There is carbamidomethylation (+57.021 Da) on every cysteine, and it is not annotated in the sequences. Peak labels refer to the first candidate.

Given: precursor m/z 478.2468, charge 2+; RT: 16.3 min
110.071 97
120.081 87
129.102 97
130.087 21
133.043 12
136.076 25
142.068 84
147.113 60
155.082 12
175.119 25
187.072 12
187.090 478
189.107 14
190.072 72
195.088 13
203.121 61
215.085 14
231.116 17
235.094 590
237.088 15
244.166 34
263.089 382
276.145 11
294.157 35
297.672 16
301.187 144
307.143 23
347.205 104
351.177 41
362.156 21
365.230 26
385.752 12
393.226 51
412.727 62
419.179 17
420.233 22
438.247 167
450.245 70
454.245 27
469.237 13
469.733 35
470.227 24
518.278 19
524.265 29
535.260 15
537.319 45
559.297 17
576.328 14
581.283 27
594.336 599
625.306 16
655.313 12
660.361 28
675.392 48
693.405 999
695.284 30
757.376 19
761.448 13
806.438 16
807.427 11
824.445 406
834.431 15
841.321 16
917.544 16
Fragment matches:
110.07,immonium H
129.10,y1-H2O
130.09,y1-NH3
147.11,y1
155.08,internal GP
195.09,internal HG
203.12,internal MV-CO
231.12,internal MV
235.09,a2
244.17,y2
263.09,b2
294.16,internal GVH
297.67,y6++
301.19,y3
347.21,y7++
351.18,internal GVHG
362.16,b3
393.23,internal VGVH
412.73,y8++
419.18,b4
420.23,y4-H2O
438.25,y4
469.24,precursor-H2O++
469.73,precursor-NH3++
537.32,y5
594.34,y6
655.31,b6
693.41,y7
824.45,y8
Ranking:
- MMVGVHGPK (prob. 99%)
Elemental formula: C41H70N12O10S2 | Calculated mass: 954.4779 Da | Share of listed intensity explained: 75% | Bond coverage: 8 of 8 | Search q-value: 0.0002 | Source protein: Filamin-C (Flnc, Q8VHX6) | Residues: 2669-2677 | Organism: Mus musculus | Order not shown by the fragments: none

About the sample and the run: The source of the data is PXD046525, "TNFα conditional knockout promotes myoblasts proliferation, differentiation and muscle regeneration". The material is from Mus musculus. Sample conditions: material: primary myoblasts; genotype: floxed control (Tnf flox); time: 2 days differentiation; extract: cytoplasmic protein fraction. The digesting enzyme was trypsin. The fragmentation method was HCD, and the measurements were made on Orbitrap Exploris 480.